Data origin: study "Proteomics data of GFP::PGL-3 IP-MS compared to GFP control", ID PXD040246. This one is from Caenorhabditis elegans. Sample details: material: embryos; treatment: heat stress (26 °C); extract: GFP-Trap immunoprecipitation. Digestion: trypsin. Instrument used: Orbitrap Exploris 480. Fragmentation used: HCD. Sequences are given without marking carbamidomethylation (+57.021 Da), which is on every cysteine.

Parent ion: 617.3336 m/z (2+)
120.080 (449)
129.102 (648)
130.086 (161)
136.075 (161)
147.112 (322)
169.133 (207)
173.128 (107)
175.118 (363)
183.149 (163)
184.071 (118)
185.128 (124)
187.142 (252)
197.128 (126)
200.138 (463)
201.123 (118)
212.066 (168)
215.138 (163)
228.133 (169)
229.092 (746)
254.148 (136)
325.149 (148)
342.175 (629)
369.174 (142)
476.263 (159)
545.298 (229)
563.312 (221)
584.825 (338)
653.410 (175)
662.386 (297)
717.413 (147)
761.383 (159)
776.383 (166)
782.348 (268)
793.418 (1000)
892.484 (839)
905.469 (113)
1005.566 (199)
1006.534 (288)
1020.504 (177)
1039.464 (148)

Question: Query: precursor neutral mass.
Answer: The value is 1232.653 Da, the product of (m/z − 1.00728) and 2.

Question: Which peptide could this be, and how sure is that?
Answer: NNLVMVSTISR (secure, 99%)

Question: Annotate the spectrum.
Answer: int IS-CO at 173.128; y1 at 175.118; int TI-CO at 187.142; int TI-H2O at 197.128; int NL-CO at 200.138; int IS at 201.123; b2-NH3 at 212.066; int TI at 215.138; int NL at 228.133; b2 at 229.092; b3-NH3 at 325.149; b3 at 342.175; y5-H2O at 545.298; y5 at 563.312; y6 at 662.386; y7-NH3 at 776.383; y7 at 793.418; y8 at 892.484; y9 at 1005.566

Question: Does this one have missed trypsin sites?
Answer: No missed cleavages.